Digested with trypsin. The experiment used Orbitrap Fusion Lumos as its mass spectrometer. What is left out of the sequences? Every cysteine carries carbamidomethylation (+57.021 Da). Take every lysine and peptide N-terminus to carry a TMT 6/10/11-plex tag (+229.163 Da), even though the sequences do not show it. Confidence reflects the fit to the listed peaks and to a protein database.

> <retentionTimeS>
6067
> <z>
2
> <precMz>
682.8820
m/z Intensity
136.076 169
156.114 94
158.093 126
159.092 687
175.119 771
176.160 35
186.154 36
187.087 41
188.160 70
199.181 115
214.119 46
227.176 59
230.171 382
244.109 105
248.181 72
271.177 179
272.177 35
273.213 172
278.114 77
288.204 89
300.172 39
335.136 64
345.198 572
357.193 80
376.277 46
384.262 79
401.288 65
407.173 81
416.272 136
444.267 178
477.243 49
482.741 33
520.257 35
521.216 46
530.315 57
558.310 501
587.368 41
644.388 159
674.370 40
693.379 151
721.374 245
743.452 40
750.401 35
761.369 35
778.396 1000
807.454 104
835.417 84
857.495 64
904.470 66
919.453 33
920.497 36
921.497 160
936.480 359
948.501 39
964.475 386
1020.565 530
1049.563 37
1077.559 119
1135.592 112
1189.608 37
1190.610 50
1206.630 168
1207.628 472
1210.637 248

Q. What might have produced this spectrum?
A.
1. DVNYGWLIR (secure)

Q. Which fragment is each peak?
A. [(136.076, "imm. Y"), (158.093, "y1-17"), (159.092, "imm. W"), (175.119, "y1"), (199.181, "int(LI-28)"), (214.119, "int(VN)"), (227.176, "int(LI)"), (230.171, "whole tag"), (244.109, "int(GW)"), (271.177, "y2-17"), (272.177, "int(WL-28)"), (278.114, "int(NY)"), (288.204, "y2"), (300.172, "int(WL)"), (335.136, "int(NYG)"), (345.198, "b1"), (357.193, "int(GWL)"), (384.262, "y3-17"), (401.288, "y3"), (407.173, "int(YGW)"), (416.272, "a2"), (444.267, "b2"), (520.257, "int(YGWL)"), (521.216, "int(NYGW)"), (530.315, "a3"), (558.310, "b3"), (587.368, "y4"), (644.388, "y5"), (674.370, "prec-17(2+)"), (693.379, "a4"), (721.374, "b4"), (750.401, "a5"), (761.369, "b5-17"), (778.396, "b5"), (807.454, "y6"), (904.470, "y7-17"), (921.497, "y7"), (936.480, "a6"), (964.475, "b6"), (1020.565, "y8"), (1049.563, "a7"), (1077.559, "b7")]

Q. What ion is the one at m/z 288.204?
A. Assignment for m/z 288.204: y2, i.e. the last 2 residues (IR), charge 1+.

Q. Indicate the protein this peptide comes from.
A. Cytochrome b (Mt-Cyb, P00158), residues 72 to 80; number of other genes with the same peptide: 20.

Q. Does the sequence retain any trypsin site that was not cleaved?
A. No missed sites.